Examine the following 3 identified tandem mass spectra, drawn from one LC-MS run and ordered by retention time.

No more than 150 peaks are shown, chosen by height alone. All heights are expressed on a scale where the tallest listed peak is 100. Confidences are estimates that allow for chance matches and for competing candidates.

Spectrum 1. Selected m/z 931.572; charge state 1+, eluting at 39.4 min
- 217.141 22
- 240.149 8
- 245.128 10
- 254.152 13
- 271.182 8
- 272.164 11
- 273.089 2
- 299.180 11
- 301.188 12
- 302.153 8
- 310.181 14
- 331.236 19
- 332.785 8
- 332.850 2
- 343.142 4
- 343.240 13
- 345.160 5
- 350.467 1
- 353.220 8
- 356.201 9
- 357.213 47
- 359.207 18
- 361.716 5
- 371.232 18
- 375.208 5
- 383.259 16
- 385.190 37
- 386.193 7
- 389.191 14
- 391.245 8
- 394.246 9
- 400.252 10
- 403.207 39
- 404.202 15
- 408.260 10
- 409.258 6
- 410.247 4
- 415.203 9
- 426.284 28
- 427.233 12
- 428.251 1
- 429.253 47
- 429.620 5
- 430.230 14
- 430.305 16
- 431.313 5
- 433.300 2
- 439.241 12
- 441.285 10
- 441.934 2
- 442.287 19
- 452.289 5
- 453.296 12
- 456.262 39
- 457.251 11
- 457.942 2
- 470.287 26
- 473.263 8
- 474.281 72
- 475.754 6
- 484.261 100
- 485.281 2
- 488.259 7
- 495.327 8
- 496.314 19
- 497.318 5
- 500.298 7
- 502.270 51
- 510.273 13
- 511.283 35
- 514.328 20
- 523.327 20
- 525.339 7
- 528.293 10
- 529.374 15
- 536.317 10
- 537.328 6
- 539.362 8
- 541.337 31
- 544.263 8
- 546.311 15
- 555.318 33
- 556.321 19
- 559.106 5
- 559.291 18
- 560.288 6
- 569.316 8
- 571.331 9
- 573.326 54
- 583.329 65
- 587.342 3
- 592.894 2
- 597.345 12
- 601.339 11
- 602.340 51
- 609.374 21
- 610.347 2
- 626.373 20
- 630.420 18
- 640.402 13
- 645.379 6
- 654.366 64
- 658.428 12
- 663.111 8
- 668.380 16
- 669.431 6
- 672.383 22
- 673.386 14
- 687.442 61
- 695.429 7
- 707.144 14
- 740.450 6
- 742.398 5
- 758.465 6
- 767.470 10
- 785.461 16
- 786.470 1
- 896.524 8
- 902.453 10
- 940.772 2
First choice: IMGTVLGIK
Reliability: firm
Molecular formula: C42H78N10O11S | Theoretical neutral mass: 930.5572 Da | Species: Homo sapiens
Matched peaks: 484.261 (b5-H2O) | 474.281 (a5) | 654.366 (b7-H2O) | 687.442 (y7) | 502.270 (b5) | 403.207 (b4) | 385.190 (b4-H2O) | 217.141 (a2) | 672.383 (b7) | 371.232 (GTVL internal) | 630.420 (y6) | 785.461 (b8) | 430.305 (y4) | 529.374 (y5) | 389.191 (MGTV internal) | 673.386 (b7 isotope) | 597.345 (b6-H2O) | 245.128 (b2) | 302.153 (b3) | 386.193 (b4-H2O isotope) | 669.431 (y7-H2O) | 431.313 (y4 isotope) | 375.208 (a4) | 786.470 (b8 isotope)

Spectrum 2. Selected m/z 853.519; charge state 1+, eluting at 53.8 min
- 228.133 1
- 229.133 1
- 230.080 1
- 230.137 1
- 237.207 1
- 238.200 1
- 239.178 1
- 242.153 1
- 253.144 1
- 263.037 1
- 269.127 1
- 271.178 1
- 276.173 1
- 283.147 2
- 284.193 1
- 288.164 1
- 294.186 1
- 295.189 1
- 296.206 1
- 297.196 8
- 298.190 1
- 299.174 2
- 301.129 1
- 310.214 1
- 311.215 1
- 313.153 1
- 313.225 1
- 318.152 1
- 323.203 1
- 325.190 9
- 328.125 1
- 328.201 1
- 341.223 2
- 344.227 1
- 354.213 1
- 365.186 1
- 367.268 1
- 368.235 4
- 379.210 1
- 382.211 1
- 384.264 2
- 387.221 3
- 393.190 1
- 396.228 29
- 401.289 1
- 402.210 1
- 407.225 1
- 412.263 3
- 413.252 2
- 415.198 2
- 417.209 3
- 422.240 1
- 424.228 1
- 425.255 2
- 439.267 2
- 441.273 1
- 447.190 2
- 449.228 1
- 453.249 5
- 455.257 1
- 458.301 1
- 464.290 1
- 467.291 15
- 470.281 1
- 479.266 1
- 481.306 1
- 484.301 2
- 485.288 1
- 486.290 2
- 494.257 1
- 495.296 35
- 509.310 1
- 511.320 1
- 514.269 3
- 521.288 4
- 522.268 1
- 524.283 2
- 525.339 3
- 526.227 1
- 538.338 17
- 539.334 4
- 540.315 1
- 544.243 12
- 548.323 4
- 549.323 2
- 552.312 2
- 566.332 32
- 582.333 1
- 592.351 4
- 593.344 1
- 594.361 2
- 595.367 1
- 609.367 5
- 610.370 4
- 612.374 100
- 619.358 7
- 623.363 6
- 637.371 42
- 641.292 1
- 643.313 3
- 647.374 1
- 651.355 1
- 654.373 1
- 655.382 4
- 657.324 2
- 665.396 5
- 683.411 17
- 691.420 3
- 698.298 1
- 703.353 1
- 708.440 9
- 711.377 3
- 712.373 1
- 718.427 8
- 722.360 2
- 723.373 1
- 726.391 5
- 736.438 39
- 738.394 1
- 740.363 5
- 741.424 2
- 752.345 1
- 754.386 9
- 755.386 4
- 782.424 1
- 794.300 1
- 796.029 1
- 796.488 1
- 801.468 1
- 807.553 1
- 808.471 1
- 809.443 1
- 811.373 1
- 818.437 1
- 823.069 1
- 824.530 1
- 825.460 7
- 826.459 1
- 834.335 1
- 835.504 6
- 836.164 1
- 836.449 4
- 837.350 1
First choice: GLAPGGLAVV
Reliability: firm
Molecular formula: C39H68N10O11 | Theoretical neutral mass: 852.5069 Da | Species: Homo sapiens
Matched peaks: 612.374 (y7) | 637.371 (b8) | 736.438 (b9) | 495.296 (PGGLAV internal) | 566.332 (b7) | 396.228 (b5) | 683.411 (y8) | 538.338 (a7) | 325.190 (PGGL internal) | 708.440 (a9) | 718.427 (b9-H2O) | 619.358 (b8-H2O) | 835.504 (precursor-H2O) | 609.367 (a8) | 453.249 (b6) | 368.235 (a5) | 548.323 (b7-H2O) | 610.370 (a8 isotope) | 539.334 (a7 isotope) | 283.147 (APGG internal) | 549.323 (b7-H2O isotope) | 341.223 (GLAV internal) | 299.174 (GGLA internal) | 425.255 (a6) | 242.153 (b3) | 458.301 (y5) | 796.488 (y9) | 228.133 (GGL internal)

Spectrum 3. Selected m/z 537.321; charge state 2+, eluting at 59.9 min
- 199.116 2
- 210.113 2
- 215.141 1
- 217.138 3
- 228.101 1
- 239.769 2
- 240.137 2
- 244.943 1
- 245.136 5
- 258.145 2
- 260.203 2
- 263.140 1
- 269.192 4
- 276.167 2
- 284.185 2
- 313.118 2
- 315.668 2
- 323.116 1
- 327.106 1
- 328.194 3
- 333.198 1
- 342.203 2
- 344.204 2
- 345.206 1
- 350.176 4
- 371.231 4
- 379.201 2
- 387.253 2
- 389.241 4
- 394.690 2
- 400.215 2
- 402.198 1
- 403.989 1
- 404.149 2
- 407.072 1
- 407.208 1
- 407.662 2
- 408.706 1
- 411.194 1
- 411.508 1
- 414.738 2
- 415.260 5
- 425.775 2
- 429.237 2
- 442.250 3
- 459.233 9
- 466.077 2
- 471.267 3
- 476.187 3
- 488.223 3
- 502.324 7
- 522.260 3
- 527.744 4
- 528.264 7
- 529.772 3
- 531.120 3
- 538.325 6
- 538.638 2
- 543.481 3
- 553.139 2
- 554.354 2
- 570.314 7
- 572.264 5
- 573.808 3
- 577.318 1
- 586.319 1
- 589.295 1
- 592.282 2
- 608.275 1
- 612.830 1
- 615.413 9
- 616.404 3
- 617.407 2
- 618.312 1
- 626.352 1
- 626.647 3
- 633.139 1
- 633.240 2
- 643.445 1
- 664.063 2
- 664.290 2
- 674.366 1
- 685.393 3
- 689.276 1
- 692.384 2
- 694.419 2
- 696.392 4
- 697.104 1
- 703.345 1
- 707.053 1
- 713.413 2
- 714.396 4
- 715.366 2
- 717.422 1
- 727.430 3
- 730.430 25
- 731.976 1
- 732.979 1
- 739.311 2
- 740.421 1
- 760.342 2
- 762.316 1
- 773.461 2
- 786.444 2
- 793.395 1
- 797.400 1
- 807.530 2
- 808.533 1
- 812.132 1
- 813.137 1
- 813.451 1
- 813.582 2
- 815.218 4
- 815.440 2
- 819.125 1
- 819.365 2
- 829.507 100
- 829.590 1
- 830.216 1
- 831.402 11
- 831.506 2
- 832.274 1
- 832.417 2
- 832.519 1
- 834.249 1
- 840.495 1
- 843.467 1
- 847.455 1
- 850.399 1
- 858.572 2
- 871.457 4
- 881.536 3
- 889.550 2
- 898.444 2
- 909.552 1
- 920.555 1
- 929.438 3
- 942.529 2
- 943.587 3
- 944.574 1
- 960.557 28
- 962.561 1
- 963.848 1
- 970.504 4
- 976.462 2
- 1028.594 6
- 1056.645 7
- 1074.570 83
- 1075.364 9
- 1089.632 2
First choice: IMVDIIEKL
Reliability: firm
Molecular formula: C49H88N10O14S | Theoretical neutral mass: 1072.6202 Da | Species: Homo sapiens
Matched peaks: 829.507 (y7) | 960.557 (y8) | 730.430 (y6) | 615.413 (y5) | 459.233 (b4) | 502.324 (y4) | 245.136 (b2) | 415.260 (y7++) | 389.241 (y3) | 371.231 (y3-H2O) | 328.194 (VDI internal) | 217.138 (a2) | 685.393 (b6) | 713.413 (y6-NH3) | 260.203 (y2) | 942.529 (b8) | 342.203 (DII internal) | 258.145 (EK internal) | 344.204 (b3) | 240.137 (EK-H2O internal) | 345.206 (b3 isotope)

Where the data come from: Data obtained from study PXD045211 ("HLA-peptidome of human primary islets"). The specimen is from Homo sapiens. The sample: material: pancreatic islets; clinical group: non-diabetic donor; treatment: none (untreated); extract: HLA class I-bound peptides (W6/32 immunoprecipitation). Take into account that no protease digestion was applied to these peptides. Analysis was carried out on timsTOF SCP.